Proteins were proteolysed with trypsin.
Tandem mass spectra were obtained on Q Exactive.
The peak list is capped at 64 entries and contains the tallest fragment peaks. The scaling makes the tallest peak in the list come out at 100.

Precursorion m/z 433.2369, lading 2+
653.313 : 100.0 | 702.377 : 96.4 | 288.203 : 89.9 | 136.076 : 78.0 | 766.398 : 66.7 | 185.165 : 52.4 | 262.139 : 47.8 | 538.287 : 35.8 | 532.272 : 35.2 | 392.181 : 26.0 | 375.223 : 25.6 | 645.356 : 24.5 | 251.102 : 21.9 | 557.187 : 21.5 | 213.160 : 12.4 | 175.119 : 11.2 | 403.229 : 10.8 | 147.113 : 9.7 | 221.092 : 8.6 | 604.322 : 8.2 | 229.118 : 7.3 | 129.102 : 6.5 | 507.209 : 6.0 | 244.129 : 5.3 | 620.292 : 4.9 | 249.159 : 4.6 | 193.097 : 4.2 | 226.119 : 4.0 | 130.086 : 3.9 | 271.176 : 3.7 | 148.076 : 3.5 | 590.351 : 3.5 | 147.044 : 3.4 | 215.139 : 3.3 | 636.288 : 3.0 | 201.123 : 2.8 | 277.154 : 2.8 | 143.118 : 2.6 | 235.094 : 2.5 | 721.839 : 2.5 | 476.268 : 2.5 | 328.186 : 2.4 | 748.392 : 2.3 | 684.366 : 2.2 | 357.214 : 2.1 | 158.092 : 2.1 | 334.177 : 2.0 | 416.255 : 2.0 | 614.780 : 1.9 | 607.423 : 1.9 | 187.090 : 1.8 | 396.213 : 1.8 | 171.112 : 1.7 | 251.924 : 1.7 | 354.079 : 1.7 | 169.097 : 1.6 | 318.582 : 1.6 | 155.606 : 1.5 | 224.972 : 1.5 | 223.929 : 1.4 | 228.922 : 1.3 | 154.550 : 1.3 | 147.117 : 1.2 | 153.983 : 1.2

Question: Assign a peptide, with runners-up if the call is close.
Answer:
1) VLDYLDK: confident

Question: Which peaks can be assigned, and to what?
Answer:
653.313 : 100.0 [y5] | 702.377 : 96.4 [?] | 288.203 : 89.9 [?] | 136.076 : 78.0 [Imm-Y] | 766.398 : 66.7 [y6] | 185.165 : 52.4 [a2] | 262.139 : 47.8 [y2] | 538.287 : 35.8 [y4] | 532.272 : 35.2 [?] | 392.181 : 26.0 [int LDY] | 375.223 : 25.6 [y3] | 645.356 : 24.5 [?] | 251.102 : 21.9 [?] | 557.187 : 21.5 [?] | 213.160 : 12.4 [b2] | 175.119 : 11.2 [?] | 403.229 : 10.8 [?] | 147.113 : 9.7 [y1] | 221.092 : 8.6 [?] | 604.322 : 8.2 [?] | 229.118 : 7.3 [int LD] | 129.102 : 6.5 [y1-18] | 507.209 : 6.0 [int DYLD] | 244.129 : 5.3 [y2-18] | 620.292 : 4.9 [?] | 249.159 : 4.6 [int YL-28] | 193.097 : 4.2 [?] | 226.119 : 4.0 [?] | 130.086 : 3.9 [y1-17] | 271.176 : 3.7 [?] | 148.076 : 3.5 [?] | 590.351 : 3.5 [?] | 147.044 : 3.4 [?] | 215.139 : 3.3 [?] | 636.288 : 3.0 [y5-17] | 201.123 : 2.8 [int LD-28] | 277.154 : 2.8 [int YL] | 143.118 : 2.6 [?] | 235.094 : 2.5 [?] | 721.839 : 2.5 [?] | 476.268 : 2.5 [?] | 328.186 : 2.4 [b3] | 748.392 : 2.3 [y6-18] | 684.366 : 2.2 [?] | 357.214 : 2.1 [y3-18] | 158.092 : 2.1 [?] | 334.177 : 2.0 [?] | 416.255 : 2.0 [?] | 614.780 : 1.9 [?] | 607.423 : 1.9 [?] | 187.090 : 1.8 [?] | 396.213 : 1.8 [?] | 171.112 : 1.7 [?] | 251.924 : 1.7 [?] | 354.079 : 1.7 [?] | 169.097 : 1.6 [?] | 318.582 : 1.6 [?] | 155.606 : 1.5 [?] | 224.972 : 1.5 [?] | 223.929 : 1.4 [?] | 228.922 : 1.3 [?] | 154.550 : 1.3 [?] | 147.117 : 1.2 [?] | 153.983 : 1.2 [?]
Probable second peptide in the scan: YGIEDIR (2+, m/z 433.22): 175.119 y1 | 221.092 b2 | 288.203 y2 | 334.177 b3 | 403.229 y3 | 532.272 y4 | 645.356 y5 | 702.377 y6